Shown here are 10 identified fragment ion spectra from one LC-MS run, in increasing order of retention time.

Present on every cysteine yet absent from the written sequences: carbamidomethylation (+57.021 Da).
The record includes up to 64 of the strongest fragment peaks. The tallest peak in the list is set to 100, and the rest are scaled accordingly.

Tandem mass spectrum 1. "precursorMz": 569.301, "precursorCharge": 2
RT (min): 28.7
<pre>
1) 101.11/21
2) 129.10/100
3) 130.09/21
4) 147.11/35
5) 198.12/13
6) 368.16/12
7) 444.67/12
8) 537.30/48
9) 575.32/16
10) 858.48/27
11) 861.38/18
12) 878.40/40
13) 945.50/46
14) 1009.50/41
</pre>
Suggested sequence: KSSM(ox)LSNNIK
Confidence: 0.90
Molecular formula: C46H84N14O17S
Order taken from the database: S2-L5, S6-N8
Fragment assignments:
y1-H2O	129.10
prec-CH4SO²⁺	537.30
y9-CH4SO	945.50
y9	1009.50
b8	878.40
y1	147.11
y1-NH3	130.09
a1	101.11
b8-NH3	861.38
y5	575.32
b2-H2O	198.12

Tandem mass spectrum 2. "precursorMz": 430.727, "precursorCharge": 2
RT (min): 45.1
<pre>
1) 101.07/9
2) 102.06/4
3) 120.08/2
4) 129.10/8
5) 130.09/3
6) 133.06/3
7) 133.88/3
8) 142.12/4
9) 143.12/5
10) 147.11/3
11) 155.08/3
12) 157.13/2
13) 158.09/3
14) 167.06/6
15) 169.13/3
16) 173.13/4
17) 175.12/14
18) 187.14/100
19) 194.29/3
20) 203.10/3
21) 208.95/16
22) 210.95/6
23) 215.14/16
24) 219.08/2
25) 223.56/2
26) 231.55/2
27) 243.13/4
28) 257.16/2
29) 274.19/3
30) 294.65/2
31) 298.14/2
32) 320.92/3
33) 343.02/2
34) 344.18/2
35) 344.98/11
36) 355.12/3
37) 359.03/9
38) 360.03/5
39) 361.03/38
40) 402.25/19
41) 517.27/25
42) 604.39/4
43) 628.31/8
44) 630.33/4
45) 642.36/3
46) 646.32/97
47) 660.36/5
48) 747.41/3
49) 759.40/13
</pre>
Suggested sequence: TLEDQVR
Confidence: 0.99
Molecular formula: C35H61N11O14
Order taken from the database: none
Fragment assignments:
a2	187.14
y5	646.32
y4	517.27
y3	402.25
b2	215.14
y1	175.12
y6	759.40
imm(Q)	101.07
y5-H2O	628.31
imm(E)	102.06
internal-LE	243.13
y2	274.19
y1-NH3	158.09
y2-NH3	257.16

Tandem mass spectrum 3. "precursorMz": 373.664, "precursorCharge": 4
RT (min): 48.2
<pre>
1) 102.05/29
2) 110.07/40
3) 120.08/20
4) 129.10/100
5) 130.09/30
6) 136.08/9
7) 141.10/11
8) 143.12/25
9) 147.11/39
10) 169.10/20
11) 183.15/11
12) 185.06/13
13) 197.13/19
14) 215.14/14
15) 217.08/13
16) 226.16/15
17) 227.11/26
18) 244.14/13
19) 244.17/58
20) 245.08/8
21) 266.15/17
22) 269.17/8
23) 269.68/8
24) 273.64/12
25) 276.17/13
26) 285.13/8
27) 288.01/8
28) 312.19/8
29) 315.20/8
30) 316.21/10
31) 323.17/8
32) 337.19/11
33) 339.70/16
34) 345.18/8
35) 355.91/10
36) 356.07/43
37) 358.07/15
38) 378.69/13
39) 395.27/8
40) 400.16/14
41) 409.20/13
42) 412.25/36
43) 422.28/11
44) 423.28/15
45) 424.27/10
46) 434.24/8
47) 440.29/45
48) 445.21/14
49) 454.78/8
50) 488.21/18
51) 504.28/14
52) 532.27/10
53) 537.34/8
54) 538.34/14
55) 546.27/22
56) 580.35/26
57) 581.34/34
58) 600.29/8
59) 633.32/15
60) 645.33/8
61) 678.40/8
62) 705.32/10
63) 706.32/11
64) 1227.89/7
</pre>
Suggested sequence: SREDDDEVHFDK
Confidence: 0.99
Molecular formula: C61H90N18O26
Order taken from the database: S1-R2, E3-D4, D6-E7, F10-D11
Fragment assignments:
y1-H2O	129.10
imm(H)	110.07
y1	147.11
y1-NH3	130.09
imm(E)	102.05
b2-NH3	227.11
y4	546.27
imm(F)	120.08
b4	488.21
y7²⁺	445.21
internal-HFD	400.16
y3	409.20
b2	244.14
y6-H2O²⁺	378.69
y4²⁺	273.64
y5²⁺	323.17
a3	345.18
y5	645.33

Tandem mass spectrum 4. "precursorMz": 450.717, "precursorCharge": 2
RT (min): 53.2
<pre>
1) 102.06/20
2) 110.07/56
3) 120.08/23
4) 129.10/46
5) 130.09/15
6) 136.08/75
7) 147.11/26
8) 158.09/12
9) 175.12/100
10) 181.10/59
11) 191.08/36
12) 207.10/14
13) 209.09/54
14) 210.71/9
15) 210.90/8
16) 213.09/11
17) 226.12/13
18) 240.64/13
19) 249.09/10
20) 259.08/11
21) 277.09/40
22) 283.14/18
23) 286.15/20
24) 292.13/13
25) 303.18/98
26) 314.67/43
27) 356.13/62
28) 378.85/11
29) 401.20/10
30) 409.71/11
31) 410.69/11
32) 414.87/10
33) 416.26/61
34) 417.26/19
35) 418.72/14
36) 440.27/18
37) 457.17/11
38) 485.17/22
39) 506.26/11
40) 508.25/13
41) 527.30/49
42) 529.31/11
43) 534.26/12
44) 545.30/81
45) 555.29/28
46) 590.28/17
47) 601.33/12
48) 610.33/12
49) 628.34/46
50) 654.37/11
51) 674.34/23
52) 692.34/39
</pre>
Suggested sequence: (pyro)-QPM(ox)ELQR
Confidence: 0.99
Molecular formula: C37H61N11O13S
Order taken from the database: Q1-P2
Fragment assignments:
y1	175.12
y2	303.18
y4	545.30
b3	356.13
y3	416.26
a2	181.10
b2	209.09
y4-H2O	527.30
y5-CH4SO	628.34
internal-M(ox)E	277.09
y5	692.34
b2-H2O	191.08
y5-H2O	674.34
b4	485.17
imm(E)	102.06
y2-NH3	286.15
prec-CH4SO²⁺	418.72
y1-NH3	158.09
b5-CH4SO	534.26
a4	457.17
internal-M(ox)E-CO	249.09

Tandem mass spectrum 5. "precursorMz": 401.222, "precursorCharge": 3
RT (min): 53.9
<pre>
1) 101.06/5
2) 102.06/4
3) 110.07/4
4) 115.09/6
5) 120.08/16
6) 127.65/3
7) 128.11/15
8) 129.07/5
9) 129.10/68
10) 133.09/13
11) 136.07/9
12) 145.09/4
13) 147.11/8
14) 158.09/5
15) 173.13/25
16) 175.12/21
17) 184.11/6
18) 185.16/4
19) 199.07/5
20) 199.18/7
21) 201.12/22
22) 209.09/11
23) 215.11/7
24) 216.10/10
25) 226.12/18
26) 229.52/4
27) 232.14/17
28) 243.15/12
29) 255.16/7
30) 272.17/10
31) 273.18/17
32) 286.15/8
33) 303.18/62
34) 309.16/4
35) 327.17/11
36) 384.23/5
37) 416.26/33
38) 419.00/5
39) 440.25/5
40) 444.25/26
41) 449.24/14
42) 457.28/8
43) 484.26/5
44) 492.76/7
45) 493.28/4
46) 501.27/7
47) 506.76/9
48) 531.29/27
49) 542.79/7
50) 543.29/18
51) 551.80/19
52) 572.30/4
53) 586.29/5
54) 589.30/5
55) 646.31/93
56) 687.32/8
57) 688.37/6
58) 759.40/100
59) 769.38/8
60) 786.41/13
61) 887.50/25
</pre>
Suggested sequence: VTNKIDDIAGR
Confidence: 0.99
Molecular formula: C50H88N16O18
Order taken from the database: none
Fragment assignments:
y7	759.40
y6	646.31
y3	303.18
y4	416.26
y5	531.29
y8²⁺	444.25
y8	887.50
a2	173.13
b2	201.12
y1	175.12
y10²⁺	551.80
y10-NH3²⁺	543.29
y2	232.14
b7	786.41
internal-NK	243.15
internal-TN	216.10
y3-NH3	286.15
b7-NH3	769.38
internal-TNKI	457.28
y2-NH3	215.11
y9-NH3²⁺	492.76
y9²⁺	501.27
y10-H2O²⁺	542.79
internal-AG	129.07
y1-NH3	158.09

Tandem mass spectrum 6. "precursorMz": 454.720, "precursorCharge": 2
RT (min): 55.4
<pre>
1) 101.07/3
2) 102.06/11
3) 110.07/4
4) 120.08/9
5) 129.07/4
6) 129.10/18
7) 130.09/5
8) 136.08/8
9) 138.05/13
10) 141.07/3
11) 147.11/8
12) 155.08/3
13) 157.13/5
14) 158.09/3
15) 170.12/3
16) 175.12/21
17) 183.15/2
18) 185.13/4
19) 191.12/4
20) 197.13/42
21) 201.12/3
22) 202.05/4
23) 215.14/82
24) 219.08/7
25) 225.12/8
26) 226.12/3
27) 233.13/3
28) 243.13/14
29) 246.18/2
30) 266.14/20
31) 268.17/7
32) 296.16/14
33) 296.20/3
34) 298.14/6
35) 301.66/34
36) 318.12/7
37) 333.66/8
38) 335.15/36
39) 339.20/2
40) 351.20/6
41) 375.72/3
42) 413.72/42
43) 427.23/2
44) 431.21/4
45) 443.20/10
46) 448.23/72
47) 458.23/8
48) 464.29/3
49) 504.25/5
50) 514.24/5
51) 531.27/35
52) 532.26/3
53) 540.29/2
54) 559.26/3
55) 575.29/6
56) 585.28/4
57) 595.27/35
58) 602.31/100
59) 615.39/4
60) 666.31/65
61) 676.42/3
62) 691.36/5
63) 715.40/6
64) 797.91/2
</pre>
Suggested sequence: ELAM(ox)LCR
Confidence: 0.99
Molecular formula: C36H65N11O12S2
Order taken from the database: E1-L2
Fragment assignments:
y5-CH4SO	602.31
a2	215.14
y3	448.23
y5	666.31
y2	335.15
y4-CH4SO	531.27
y4	595.27
y5-CH4SO²⁺	301.66
y1	175.12
y4-CH4SO²⁺	266.14
b3-H2O	296.16
b2	243.13
a1	102.06
b4-H2O	443.20
b2-H2O	225.12
y5²⁺	333.66
internal-AM(ox)	219.08
y2-NH3	318.12
y6-CH4SO	715.40
y4²⁺	298.14
internal-LA-CO	157.13
y3-NH3	431.21
internal-LA	185.13
y1-NH3	158.09

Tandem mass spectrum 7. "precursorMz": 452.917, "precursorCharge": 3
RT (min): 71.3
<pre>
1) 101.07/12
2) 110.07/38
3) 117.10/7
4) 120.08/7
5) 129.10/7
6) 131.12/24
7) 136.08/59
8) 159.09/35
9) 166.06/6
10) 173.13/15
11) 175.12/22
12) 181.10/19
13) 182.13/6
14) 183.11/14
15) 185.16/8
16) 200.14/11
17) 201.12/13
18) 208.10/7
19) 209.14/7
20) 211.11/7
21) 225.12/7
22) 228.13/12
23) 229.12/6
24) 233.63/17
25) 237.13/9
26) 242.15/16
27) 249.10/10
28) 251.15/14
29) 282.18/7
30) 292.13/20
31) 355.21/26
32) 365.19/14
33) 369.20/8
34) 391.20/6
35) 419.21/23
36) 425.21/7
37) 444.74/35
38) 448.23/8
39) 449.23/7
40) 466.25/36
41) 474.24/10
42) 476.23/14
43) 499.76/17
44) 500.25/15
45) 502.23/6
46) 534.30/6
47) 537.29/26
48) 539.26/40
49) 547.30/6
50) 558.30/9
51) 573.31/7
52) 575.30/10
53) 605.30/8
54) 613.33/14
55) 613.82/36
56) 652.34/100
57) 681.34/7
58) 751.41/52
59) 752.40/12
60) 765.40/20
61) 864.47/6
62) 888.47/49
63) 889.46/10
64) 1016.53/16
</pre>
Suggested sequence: LQVQHVINYSR
Confidence: 0.99
Molecular formula: C60H97N19O17
Order taken from the database: L1-Q2, Y9-S10
Fragment assignments:
y5	652.34
imm(Y)	136.08
y6	751.41
y7	888.47
y4	539.26
imm(H)	110.07
y10-NH3²⁺	613.82
y7²⁺	444.74
y1	175.12
y8-H2O²⁺	499.76
b2	242.15
y8	1016.53
y8-NH3²⁺	500.25
y10-H2O²⁺	613.33
internal-VQH	365.19
imm(Q)	101.07
internal-QV	228.13
internal-QV-CO	200.14
internal-HV	237.13
y9²⁺	558.30
internal-HV-CO	209.14
b2-NH3	225.12
y3	425.21
internal-INY	391.20

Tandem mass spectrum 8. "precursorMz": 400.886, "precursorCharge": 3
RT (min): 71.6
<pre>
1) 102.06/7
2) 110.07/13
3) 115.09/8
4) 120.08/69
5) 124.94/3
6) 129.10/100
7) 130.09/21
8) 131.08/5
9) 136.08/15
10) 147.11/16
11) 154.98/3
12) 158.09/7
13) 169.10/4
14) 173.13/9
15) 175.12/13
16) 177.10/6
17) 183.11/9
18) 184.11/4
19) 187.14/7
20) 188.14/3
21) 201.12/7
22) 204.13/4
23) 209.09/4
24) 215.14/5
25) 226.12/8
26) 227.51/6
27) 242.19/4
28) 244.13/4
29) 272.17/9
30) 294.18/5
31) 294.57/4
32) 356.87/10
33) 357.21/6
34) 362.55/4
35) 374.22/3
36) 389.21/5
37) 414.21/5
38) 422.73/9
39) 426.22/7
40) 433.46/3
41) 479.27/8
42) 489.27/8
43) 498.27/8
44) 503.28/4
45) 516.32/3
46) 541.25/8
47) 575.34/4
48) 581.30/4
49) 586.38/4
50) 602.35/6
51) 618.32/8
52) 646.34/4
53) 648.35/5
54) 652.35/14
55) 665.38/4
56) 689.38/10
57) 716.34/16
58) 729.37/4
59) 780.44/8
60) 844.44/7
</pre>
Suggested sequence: DKIKAM(ox)FGFK
Confidence: 0.99
Molecular formula: C56H89N13O14S
Order taken from the database: A5-M6, F7-G8
Fragment assignments:
y1-H2O	129.10
imm(F)	120.08
y1-NH3	130.09
y1	147.11
y6	716.34
y6-CH4SO	652.35
y7²⁺	422.73
y4	498.27
y8²⁺	479.27
b2-H2O	226.12
y7	844.44
b3	357.21
y7-NH3²⁺	414.21
y2	294.18
b2	244.13
y9³⁺	362.55

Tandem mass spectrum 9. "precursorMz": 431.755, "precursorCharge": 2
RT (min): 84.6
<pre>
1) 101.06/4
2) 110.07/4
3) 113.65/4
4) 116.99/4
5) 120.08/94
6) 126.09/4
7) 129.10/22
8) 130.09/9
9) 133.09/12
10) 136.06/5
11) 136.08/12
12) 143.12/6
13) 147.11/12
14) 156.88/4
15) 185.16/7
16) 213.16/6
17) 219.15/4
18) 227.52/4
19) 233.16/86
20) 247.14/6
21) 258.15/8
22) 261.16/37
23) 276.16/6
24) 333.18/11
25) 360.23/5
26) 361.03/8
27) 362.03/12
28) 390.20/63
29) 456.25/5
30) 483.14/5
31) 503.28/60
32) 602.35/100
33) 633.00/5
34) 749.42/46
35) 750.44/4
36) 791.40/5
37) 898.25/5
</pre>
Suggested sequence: LFVIGGEK
Confidence: 0.99
Molecular formula: C41H67N9O11
Order taken from the database: none
Fragment assignments:
y6	602.35
imm(F)	120.08
a2	233.16
y4	390.20
y5	503.28
y7	749.42
b2	261.16
y1-H2O	129.10
y1	147.11
y3	333.18
y1-NH3	130.09
y2-H2O	258.15
internal-VI-CO	185.16
internal-FV	247.14
internal-VI	213.16
y2	276.16
b3	360.23
internal-FV-CO	219.15

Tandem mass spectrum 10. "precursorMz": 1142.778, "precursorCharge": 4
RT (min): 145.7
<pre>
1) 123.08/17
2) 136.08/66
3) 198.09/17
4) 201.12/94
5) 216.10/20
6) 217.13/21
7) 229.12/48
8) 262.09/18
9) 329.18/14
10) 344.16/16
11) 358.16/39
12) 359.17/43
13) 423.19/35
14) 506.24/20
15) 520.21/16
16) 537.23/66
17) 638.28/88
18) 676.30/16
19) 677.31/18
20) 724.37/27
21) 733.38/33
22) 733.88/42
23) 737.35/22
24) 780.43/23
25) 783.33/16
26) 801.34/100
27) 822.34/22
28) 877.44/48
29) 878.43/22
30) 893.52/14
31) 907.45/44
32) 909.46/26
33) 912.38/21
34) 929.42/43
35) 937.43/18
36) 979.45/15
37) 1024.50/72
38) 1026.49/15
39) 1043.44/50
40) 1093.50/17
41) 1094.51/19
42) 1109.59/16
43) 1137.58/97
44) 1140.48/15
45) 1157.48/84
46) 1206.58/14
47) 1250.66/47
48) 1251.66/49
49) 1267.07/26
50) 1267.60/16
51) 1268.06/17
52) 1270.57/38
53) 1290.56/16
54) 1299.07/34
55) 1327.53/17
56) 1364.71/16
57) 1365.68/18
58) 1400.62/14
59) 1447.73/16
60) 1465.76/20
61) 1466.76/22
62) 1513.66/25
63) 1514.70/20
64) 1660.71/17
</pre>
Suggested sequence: DIEYDKLFILNTYNAGTPFNFSTSGVM(ox)NELNNQYTNM(ox)EK
Confidence: 0.99
Molecular formula: C201H299N49O69S2
Order taken from the database: D1-I2, Y4-L7, Y13-A15, G16-T17, P18-V26, N28-E29, N32-Q33, M37-K39
Fragment assignments:
y6	801.34
b9	1137.58
a2	201.12
y5	638.28
y9	1157.48
b8	1024.50
imm(Y)	136.08
y4	537.23
y8	1043.44
b10 iso1	1251.66
b7	877.44
b2	229.12
b10	1250.66
b15²⁺	907.45
internal-PFN	359.17
b12²⁺ iso1	733.88
b3	358.16
y10	1270.57
y3	423.19
y22²⁺	1299.07
b12²⁺	733.38
b12-H2O²⁺	724.37
y22-CH4SO²⁺	1267.07
y12	1513.66
b12 iso1	1466.76
y6-CH4SO	737.35
y13-NH3²⁺	822.34
y7-NH3	912.38
b12	1465.76
internal-NT	216.10
internal-PFNF	506.24
internal-M(ox)N	262.09
internal-NT-H2O	198.09
y13	1660.71
internal-NAGT	344.16
a9	1109.59
y4-NH3	520.21
y6-H2O	783.33
b12-H2O	1447.73
b11	1364.71
y22-NH3²⁺	1290.56
y8-CH4SO	979.45
b18-NH3²⁺	1026.49
y9-NH3	1140.48
y10-CH4SO	1206.58
internal-LNT	329.18

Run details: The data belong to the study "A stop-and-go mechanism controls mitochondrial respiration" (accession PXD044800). Sample organism: Saccharomyces cerevisiae. Sample details: material: mitochondria. Protease for the digest: trypsin. MS instrument: Orbitrap Exploris 480.